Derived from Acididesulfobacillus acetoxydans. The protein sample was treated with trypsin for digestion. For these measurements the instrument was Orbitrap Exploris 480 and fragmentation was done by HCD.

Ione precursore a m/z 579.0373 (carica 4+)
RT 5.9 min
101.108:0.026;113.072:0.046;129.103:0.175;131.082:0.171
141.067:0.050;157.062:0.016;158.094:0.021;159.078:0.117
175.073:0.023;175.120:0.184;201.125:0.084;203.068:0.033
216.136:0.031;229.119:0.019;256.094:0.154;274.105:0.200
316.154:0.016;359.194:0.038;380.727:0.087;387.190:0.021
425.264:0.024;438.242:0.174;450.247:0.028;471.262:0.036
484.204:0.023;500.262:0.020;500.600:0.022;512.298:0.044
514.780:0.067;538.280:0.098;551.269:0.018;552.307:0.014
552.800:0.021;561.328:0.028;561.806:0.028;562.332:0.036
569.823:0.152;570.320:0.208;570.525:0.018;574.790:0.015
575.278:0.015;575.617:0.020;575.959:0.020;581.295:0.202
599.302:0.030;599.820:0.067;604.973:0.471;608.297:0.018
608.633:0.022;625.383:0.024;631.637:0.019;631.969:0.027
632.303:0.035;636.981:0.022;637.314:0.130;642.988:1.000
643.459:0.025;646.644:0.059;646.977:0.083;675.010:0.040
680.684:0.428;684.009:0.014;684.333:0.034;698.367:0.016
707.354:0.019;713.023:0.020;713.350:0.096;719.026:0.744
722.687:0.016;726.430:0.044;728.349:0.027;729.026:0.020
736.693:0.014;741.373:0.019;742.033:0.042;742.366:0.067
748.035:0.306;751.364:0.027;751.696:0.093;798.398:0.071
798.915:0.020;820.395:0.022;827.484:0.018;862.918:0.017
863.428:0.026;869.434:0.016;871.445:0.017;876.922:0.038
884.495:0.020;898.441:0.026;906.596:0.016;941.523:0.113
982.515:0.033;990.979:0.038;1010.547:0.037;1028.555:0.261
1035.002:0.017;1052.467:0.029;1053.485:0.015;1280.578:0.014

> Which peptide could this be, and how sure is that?
ASDLNAENSGRPPEDRETAKR
Certainty: confident, 99%

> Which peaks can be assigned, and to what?
101.108  Imm-K
131.082  a2
141.067  b2-H2O
158.094  y1-NH3
159.078  b2
175.073  internal SD-CO
175.120  y1
201.125  internal DL-CO
203.068  internal SD
229.119  internal DL
256.094  b3-H2O
274.105  b3
316.154  internal SDL
359.194  a4
380.727  y6 2+
387.190  b4
438.242  y7 2+
484.204  b5-NH3
500.262  y13 3+
500.600  y13 3+ iso1
538.280  y14 3+
581.295  y15 3+
599.820  y10 2+
604.973  y16 3+
642.988  y17 3+
680.684  y18 3+
719.026  y19 3+
748.035  y20 3+
798.398  y14-NH3 2+
862.918  y15-NH3 2+
871.445  y15 2+
898.441  y16-NH3 2+
Further peaks fit a co-eluting peptide: KSGGTTISHLR/2 at m/z 578.83, with b2 216.136, y3 425.264, y4 512.298, y5 625.383, y6 726.430, y7 827.484, y8 884.495, y9 941.523, y10 1028.555